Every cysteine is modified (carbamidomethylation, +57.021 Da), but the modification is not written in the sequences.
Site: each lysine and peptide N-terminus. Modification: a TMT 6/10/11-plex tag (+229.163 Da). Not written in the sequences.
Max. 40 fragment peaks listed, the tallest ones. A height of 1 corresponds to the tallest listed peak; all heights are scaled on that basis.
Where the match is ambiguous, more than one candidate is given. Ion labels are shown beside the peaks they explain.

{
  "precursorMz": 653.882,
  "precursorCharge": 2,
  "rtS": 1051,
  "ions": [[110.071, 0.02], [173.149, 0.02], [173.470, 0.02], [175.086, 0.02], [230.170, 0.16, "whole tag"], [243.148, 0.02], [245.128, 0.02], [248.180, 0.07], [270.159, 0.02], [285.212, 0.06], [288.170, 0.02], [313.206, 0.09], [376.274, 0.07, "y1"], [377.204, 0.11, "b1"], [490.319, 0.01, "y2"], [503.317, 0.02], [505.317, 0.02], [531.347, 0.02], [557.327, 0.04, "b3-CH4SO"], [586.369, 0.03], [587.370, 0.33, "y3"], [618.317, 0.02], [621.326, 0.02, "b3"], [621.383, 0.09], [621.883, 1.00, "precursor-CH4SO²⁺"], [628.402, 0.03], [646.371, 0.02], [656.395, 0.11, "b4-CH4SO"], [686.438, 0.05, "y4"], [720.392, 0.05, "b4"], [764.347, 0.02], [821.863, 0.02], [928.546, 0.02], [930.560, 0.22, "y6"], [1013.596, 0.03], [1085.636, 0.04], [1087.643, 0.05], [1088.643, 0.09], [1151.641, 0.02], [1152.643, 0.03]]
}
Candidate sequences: {"M[Oxidation]PFVPNK": "99%"}
Modified residues: oxidation on M1 | Monoisotopic mass: 1305.7521 Da | Bond coverage: 5 of 6 | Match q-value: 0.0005 | Measured neutral mass: 1305.749 Da | Order not fixed by the main ion series: P2-F3

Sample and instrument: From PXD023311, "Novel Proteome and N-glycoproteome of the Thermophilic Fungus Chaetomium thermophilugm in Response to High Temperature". The material is from Thermochaetoides thermophila. Conditions of this sample: strain: CGMCC 3.17990; material: mycelium; medium: CCM medium; time: 3 days growth; temperature: 30, 50 and 55 °C mixed in one TMT set; fraction: 2. The digestion used trypsin. MS/MS on Q Exactive Plus, fragmentation by HCD.